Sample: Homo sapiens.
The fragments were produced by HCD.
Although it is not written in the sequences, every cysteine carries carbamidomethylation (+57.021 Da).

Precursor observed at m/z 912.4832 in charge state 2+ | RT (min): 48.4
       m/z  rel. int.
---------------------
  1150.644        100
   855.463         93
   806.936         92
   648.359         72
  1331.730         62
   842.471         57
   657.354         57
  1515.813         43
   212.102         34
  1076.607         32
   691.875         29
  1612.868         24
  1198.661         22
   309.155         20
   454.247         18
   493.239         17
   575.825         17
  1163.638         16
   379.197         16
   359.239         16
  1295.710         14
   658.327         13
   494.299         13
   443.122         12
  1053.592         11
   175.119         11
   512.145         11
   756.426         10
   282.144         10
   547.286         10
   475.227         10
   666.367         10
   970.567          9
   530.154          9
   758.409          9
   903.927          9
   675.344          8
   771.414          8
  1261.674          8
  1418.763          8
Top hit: GGPPPSPASPSIQYSILR [0.90]
Elemental formula: C82H130N22O25; Precursor mass error: -3.2 ppm; Bond coverage: 8 of 17; Source protein: Reticulon-1 (RTN1, Q16799); Position in protein: 438-455; Measured neutral mass: 1822.952 Da
Assigned peaks:
y1 +R: 175.119
y9: 1076.607
y10 +S: 1163.638
y12 +PA: 1331.730
y12++: 666.367
y13 +S: 1418.763
y14 +P: 1515.813
y14++: 758.409
y15 +P: 1612.868
y15++: 806.936
y16++ +P: 855.463
b3 +GGP: 212.102
b4 +P: 309.155
b6 +PS: 493.239
b6-H2O: 475.227
int PPS: 282.144
int PPPS: 379.197
int PPPSPA: 547.286